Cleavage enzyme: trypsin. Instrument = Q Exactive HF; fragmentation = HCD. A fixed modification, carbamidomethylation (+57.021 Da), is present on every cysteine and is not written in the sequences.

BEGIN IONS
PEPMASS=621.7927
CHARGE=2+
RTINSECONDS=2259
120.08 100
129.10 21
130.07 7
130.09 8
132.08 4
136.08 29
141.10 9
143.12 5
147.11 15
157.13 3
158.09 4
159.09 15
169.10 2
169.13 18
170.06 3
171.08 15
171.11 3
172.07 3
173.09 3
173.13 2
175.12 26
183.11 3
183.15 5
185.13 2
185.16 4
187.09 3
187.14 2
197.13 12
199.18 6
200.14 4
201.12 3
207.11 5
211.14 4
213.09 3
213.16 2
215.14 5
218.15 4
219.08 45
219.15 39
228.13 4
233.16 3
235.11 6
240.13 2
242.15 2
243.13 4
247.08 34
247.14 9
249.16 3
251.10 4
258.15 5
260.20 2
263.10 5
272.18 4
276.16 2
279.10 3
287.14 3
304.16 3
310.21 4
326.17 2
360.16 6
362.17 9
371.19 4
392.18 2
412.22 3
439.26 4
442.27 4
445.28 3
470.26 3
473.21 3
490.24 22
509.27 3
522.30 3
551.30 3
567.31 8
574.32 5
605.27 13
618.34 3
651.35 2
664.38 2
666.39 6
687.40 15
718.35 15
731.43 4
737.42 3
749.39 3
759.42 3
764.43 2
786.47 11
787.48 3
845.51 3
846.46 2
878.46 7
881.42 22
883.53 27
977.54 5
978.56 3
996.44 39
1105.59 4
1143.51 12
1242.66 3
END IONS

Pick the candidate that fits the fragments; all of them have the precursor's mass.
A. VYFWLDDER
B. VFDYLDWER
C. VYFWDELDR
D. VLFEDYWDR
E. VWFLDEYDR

B, sequence VFDYLDWER. Matched b and y ions: 3 for A, 10 for B, 2 for C, 3 for D and 2 for E.

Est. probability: 99%
Marked peaks:
ion	m/z
immonium F	120.08
immonium Y	136.08
y1-NH3	158.09
immonium W	159.09
y1	175.12
a2	219.15
int FD-CO	235.11
b2	247.14
int FD	263.10
int DY	279.10
y2-NH3	287.14
y2	304.16
b3	362.17
int DYL	392.18
y3-NH3	473.21
y3	490.24
y4	605.27
y5	718.35
y6	881.42
y7	996.44
y8	1143.51